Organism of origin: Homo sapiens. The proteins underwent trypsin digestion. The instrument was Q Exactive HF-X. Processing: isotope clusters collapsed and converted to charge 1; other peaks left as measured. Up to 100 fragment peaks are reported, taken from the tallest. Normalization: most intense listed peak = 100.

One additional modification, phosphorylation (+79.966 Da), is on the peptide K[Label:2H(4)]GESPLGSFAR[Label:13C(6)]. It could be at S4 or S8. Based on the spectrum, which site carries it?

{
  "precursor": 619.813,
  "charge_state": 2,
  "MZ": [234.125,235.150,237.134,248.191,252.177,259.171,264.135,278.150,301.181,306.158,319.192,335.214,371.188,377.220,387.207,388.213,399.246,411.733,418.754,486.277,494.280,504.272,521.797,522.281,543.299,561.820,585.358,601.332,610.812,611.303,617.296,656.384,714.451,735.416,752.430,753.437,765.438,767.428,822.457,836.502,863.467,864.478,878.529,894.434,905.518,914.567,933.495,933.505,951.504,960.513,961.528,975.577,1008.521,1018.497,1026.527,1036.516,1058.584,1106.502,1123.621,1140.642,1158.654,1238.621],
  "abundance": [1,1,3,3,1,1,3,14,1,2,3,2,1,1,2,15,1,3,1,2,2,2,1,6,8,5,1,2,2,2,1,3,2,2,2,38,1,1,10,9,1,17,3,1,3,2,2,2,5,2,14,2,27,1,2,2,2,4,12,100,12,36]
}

The assignment to S4 agrees with y5 at 543.299, y6 at 656.384 and y7 at 753.437, while the assignment to S8 does not. The modification lies on S4, hence K[Label:2H(4)]GES[Phospho]PLGSFAR[Label:13C(6)].

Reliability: 99%
Peaks accounted for:
235.150	y2-NH3
252.177	y2
301.181	b3-H2O
319.192	b3
377.220	y7++
388.213	b4-H3PO4
399.246	y3
411.733	y8-H3PO4++
486.277	y4
543.299	y5
610.812	prec-H2O++
611.303	prec-NH3++
656.384	y6
753.437	y7
822.457	y8-H3PO4
951.504	y9-H3PO4
960.513	b10-H3PO4
1008.521	y10-H3PO4
1106.502	y10
1238.621	prec